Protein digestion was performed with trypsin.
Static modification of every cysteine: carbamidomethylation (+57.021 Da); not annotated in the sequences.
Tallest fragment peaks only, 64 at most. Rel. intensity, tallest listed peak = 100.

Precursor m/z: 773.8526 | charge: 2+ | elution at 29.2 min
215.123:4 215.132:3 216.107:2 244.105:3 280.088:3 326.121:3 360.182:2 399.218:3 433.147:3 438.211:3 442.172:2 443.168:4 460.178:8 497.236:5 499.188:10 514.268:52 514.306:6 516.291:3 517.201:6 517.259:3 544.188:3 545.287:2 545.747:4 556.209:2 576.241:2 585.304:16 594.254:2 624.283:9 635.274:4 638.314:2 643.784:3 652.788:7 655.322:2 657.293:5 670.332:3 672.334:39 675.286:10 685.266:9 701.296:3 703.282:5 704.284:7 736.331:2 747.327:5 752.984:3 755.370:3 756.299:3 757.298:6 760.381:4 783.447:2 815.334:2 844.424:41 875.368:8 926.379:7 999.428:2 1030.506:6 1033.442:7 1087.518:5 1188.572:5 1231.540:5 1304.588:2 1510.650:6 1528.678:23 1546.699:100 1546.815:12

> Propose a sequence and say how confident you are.
Q[+0.9840]LGCGWATSAPGNAR, probability 0.99

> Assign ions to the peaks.
1546.699 -> precursor; 514.268 -> y5; 844.424 -> y9; 672.334 -> y7; 585.304 -> y6; 499.188 -> b5-H2O; 675.286 -> a6; 624.283 -> y12^2+; 685.266 -> b6-H2O; 460.178 -> b4; 875.368 -> b8; 652.788 -> y13^2+; 1033.442 -> b10; 757.298 -> b7-NH3; 517.201 -> b5; 1030.506 -> y10; 703.282 -> b6; 1087.518 -> y11; 497.236 -> y5-NH3; 443.168 -> b4-NH3; 643.784 -> y13-H2O^2+; 755.370 -> y8-H2O; 756.299 -> b7-H2O; 244.105 -> internal GW; 1304.588 -> y13; 442.172 -> b4-H2O; 655.322 -> y7-NH3

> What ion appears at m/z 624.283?
Peak m/z 624.283 -> y12^2+: the last 12 residues (CGWATSAPGNAR), charge 2+.